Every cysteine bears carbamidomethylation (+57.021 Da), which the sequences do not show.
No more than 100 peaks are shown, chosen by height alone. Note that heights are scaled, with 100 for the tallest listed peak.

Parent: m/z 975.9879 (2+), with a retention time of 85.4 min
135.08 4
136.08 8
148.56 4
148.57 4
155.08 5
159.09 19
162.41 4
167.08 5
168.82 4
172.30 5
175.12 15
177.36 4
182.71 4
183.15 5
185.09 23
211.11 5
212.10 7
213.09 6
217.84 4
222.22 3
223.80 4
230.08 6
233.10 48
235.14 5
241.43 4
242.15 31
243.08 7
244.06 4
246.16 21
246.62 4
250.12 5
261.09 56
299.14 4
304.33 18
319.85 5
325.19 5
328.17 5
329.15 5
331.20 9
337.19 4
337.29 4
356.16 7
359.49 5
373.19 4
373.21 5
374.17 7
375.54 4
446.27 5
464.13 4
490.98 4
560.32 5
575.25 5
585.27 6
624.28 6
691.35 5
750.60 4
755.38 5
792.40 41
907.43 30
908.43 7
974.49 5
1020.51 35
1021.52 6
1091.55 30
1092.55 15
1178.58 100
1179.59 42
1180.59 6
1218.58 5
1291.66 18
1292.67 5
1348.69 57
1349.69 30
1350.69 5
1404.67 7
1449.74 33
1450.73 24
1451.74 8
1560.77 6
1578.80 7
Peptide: EMIQTGISAIDTMNSIAR
Probability correct: 99%
Other contenders: none
Formula: C80H139N23O29S2
Error: +3.2 ppm
Bond coverage: 15 of 17
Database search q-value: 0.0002
Neutral mass: 1949.961 Da
Ions assigned:
175.12 y1
233.10 a2
242.15 IQ internal
243.08 b2-18
246.16 y2
261.09 b2
356.16 b3-18
373.19 MIQ internal
374.17 b3
446.27 y4
560.32 y5
585.27 b5-18
691.35 y6
755.38 b7-18
792.40 y7
907.43 y8
908.43 y8 iso1
1020.51 y9
1021.52 y9 iso1
1091.55 y10
1092.55 y10 iso1
1178.58 y11
1179.59 y11 iso1
1180.59 y11 iso2
1291.66 y12
1292.67 y12 iso1
1348.69 y13
1349.69 y13 iso1
1350.69 y13 iso2
1449.74 y14
1450.73 y14 iso1
1451.74 y14 iso2
1560.77 y15-17

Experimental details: Proteolysis was carried out with trypsin. The experiment used Q Exactive as its mass spectrometer.